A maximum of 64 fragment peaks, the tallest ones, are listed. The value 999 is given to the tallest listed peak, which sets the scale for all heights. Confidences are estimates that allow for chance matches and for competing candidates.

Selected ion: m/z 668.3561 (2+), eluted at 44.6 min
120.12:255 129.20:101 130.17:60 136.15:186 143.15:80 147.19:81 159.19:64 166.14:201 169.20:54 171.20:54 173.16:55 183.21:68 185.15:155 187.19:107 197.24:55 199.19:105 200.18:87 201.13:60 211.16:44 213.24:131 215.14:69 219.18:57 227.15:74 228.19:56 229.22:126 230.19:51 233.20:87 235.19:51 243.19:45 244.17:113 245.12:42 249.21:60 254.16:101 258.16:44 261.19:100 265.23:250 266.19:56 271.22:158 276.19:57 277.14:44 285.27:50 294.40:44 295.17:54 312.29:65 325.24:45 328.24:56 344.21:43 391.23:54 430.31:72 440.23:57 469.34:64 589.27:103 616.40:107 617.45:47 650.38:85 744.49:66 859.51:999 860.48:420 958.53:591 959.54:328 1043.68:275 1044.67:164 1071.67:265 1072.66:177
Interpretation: NRPTFQDVIVF (secure)
Chemical formula: C62H94N16O17
Calculated mass: 1334.6983 Da
Mass error: -0.5 ppm
Explained intensity: 52%
Backbone bonds with an ion: 8 of 10
Protein match: Protein sly1 homolog (410849, A0A7M7H2G3)
Cleavage: one end was not made by the enzyme
Peaks accounted for: 166.14 is y1 +F | 265.23 is y2 +V | 271.22 is b2 +NR | 469.34 is b4 +PT | 616.40 is b5 +F | 744.49 is b6 +Q | 859.51 is b7 +D | 958.53 is b8 +V | 1071.67 is b9 +I | 254.16 is b2-NH3 | 243.19 is a2 | 120.12 is imm F | 617.45 is b5 iso1 | 860.48 is b7 iso1 | 959.54 is b8 iso1 | 1072.66 is b9 iso1

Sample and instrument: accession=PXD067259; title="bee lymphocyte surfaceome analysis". Taxon: Apis mellifera. The study maps the cell surface proteome (surfaceome) of honey bee hemocytes to catalogue proteins that mediate immune cell interactions. Hemocytes were shaved with trypsin to release surface peptides, which were analysed by shotgun proteomics alongside transcriptomics. Conditions of this sample: material: hemocytes; extract: cell-surface tryptic shaving peptides. The protease here was trypsin. The peptide ions were fragmented by HCD; the mass spectrometer was Orbitrap Exploris 240. The fragment scans are low resolution (about ±0.5 m/z).